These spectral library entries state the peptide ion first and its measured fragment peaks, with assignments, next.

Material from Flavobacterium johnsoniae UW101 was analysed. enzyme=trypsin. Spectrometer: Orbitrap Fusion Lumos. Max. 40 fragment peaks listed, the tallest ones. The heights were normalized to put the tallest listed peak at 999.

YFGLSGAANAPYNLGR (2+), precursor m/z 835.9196
- [139.718, 46]
- [152.654, 45]
- [175.120, 46] "y1"
- [178.208, 46]
- [186.123, 140]
- [186.431, 51]
- [194.211, 47]
- [214.119, 101]
- [232.141, 99] "y2"
- [237.004, 54]
- [253.887, 57]
- [258.145, 94] "internal-GLS"
- [277.211, 59]
- [283.144, 567] "a2"
- [311.140, 210] "b2"
- [345.226, 66] "y3"
- [368.161, 679] "b3"
- [375.168, 65] "internal-PYN"
- [453.249, 66]
- [459.268, 91] "y4"
- [719.384, 684] "y6"
- [790.420, 341] "y7"
- [828.428, 56]
- [904.464, 449] "y8"
- [975.503, 567] "y9"
- [1046.538, 157] "y10"
- [1103.561, 642] "y11"
- [1190.592, 999] "y12"
- [1281.591, 65]
- [1360.696, 456] "y14"
- [1394.727, 77]
How sure: very high, 99%

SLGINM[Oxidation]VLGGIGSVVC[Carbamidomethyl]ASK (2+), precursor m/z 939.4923
- [160.219, 150]
- [173.128, 242] "a2"
- [186.280, 185]
- [224.718, 162]
- [258.144, 372] "b3"
- [262.085, 251] "internal-NM[Oxidation]"
- [263.102, 444]
- [274.534, 187]
- [300.154, 271]
- [305.182, 197] "y3"
- [308.980, 194]
- [317.354, 175]
- [319.104, 207] "internal-C[Carbamidomethyl]AS"
- [346.158, 213]
- [360.194, 188] "internal-M[Oxidation]VL"
- [361.154, 220] "internal-NM[Oxidation]V"
- [376.186, 349]
- [377.220, 179]
- [465.211, 689] "y4"
- [564.282, 477] "y5"
- [597.266, 209]
- [750.374, 256] "y7"
- [807.400, 419] "y8"
- [1034.526, 999] "y11"
- [1078.595, 207]
- [1147.613, 733] "y12"
- [1246.679, 234] "y13"
- [1498.758, 209]
- [1587.127, 228]
- [1657.406, 208]
- [1678.878, 213]
- [1888.844, 248]
How sure: very high, 99%

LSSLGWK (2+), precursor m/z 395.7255
- [86.096, 999] "imm L/I"
- [96.747, 24]
- [97.461, 25]
- [98.105, 21]
- [100.818, 22]
- [103.530, 21]
- [108.346, 24]
- [113.923, 26]
- [120.080, 37]
- [125.106, 31]
- [129.102, 79] "y1-H2O"
- [130.086, 68] "y1-NH3"
- [139.997, 37]
- [145.292, 31]
- [147.112, 144] "y1"
- [155.117, 46]
- [159.084, 33]
- [159.091, 209] "imm W"
- [170.117, 40]
- [173.128, 277] "a2"
- [183.113, 58] "b2-H2O"
- [197.562, 37]
- [200.164, 34]
- [201.123, 136] "b2"
- [201.909, 38]
- [216.113, 73] "internal-GW-CO"
- [244.107, 61] "internal-GW"
- [301.934, 38]
- [333.192, 108] "y2"
- [345.176, 69] "internal-SSLG"
- [362.202, 68]
- [380.450, 39]
- [390.213, 306] "y3"
- [503.298, 49] "y4"
- [590.327, 226] "y5"
- [677.359, 257] "y6"
- [696.143, 44]
How sure: very high, 99%

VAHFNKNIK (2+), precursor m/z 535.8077
- [110.071, 637] "imm H"
- [129.102, 542] "y1-H2O"
- [130.086, 202] "y1-NH3"
- [136.075, 73]
- [143.117, 189] "a2"
- [147.112, 316] "y1"
- [171.112, 78] "b2"
- [178.421, 71]
- [198.087, 75]
- [209.103, 169] "internal-AH"
- [217.065, 76]
- [262.085, 103]
- [285.133, 113] "internal-HF"
- [308.171, 471] "b3"
- [333.121, 137]
- [363.704, 74]
- [369.190, 78]
- [374.238, 120] "y3"
- [385.627, 74]
- [406.212, 111] "b7 2+"
- [424.241, 245]
- [441.750, 87]
- [442.247, 135]
- [450.756, 999] "y7 2+"
- [477.760, 67] "y8-NH3 2+"
- [486.273, 316] "y8 2+"
- [504.255, 142] "internal-FNKN"
- [518.288, 112]
- [526.266, 89]
- [569.281, 94] "b5"
- [594.788, 69]
- [616.377, 145] "y5"
- [617.337, 79]
- [739.384, 160]
- [754.399, 170]
- [763.445, 671] "y6"
- [783.700, 70]
- [793.405, 145] "b7-H2O"
- [900.504, 161] "y7"
- [924.497, 116] "b8"
How sure: very high, 99%